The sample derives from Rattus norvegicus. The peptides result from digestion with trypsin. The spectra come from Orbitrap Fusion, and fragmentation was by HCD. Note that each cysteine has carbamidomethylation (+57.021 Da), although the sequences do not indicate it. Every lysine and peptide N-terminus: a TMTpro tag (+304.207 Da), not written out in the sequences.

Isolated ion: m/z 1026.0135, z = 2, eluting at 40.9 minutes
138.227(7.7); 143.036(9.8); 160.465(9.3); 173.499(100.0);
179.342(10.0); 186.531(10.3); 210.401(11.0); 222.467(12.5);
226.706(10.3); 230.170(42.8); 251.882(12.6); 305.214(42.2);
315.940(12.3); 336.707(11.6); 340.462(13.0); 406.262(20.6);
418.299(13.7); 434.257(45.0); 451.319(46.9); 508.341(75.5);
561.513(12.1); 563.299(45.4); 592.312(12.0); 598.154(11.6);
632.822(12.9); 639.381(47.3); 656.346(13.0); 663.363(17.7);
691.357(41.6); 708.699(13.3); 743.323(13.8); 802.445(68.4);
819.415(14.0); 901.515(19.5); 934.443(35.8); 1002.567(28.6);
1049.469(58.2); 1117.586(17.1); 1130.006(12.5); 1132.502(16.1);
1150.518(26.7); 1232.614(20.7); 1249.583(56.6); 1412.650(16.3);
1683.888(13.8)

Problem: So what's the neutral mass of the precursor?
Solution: Subtract 1.00728 from the m/z and multiply the result by 2: 2050.012 Da.

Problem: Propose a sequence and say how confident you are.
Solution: EEQQDDTVYMGK
Confidence: near certain

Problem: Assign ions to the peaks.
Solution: {"305.21": "whole tag", "406.26": "a1", "434.26": "b1", "451.32": "y1", "508.34": "y2", "563.30": "b2", "639.38": "y3", "663.36": "a3", "691.36": "b3", "802.45": "y4", "819.42": "b4", "901.52": "y5", "934.44": "b5", "1002.57": "y6", "1049.47": "b6", "1117.59": "y7", "1132.50": "b7-18", "1150.52": "b7", "1232.61": "y8", "1249.58": "b8", "1412.65": "b9"}

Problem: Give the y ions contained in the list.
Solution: y1, y2, y3, y4, y5, y6, y7 and y8.

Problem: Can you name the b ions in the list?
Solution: b1, b2, b3, b4, b5, b6, b7, b8 and b9.